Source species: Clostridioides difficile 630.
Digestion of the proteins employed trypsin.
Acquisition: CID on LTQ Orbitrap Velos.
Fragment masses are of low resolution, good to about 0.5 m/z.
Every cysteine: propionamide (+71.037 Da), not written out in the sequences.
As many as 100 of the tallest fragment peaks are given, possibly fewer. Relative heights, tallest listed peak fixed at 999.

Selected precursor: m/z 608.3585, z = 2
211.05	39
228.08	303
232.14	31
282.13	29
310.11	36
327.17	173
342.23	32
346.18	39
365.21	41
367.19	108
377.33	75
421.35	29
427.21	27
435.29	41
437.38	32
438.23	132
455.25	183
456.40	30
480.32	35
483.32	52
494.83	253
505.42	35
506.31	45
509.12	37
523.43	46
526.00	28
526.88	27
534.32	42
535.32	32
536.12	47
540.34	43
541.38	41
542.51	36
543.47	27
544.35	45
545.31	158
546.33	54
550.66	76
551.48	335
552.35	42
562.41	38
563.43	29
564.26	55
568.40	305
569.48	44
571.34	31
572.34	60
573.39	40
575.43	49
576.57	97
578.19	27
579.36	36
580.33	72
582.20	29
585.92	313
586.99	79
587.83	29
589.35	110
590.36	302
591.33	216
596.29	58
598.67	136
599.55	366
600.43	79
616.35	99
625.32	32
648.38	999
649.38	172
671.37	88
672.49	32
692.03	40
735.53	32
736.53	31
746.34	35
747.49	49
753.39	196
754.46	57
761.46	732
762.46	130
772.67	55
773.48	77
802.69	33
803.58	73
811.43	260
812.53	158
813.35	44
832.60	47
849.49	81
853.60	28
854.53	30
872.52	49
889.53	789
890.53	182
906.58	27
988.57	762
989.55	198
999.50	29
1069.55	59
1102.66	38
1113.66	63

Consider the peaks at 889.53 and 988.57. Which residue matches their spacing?
The gap equals 99.04 and corresponds to valine (V), which has a residue mass of 99.07.

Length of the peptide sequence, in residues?
Number of residues: 11.

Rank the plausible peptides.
{"INVQLPALGYK": "99%"}

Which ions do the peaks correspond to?
648.38 = y6, 889.53 = y8, 988.57 = y9, 761.46 = y7, 599.55 = p-H2O 2+, 551.48 = y5, 568.40 = b5, 228.08 = b2, 494.83 = y9 2+, 989.55 = y9 isotope, 455.25 = b4, 890.53 = y8 isotope, 327.17 = b3, 649.38 = y6 isotope, 438.23 = b4-NH3, 762.46 = y7 isotope, 367.19 = y3, 849.49 = b8, 1069.55 = b10, 872.52 = y8-NH3, 569.48 = b5 isotope, 552.35 = y5 isotope, 534.32 = y5-NH3, 211.05 = b2-NH3, 1102.66 = y10, 480.32 = y4, 456.40 = b4 isotope, 427.21 = a4, 906.58 = b9

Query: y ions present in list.
y3, y4, y5, y6, y7, y8, y9 and y10.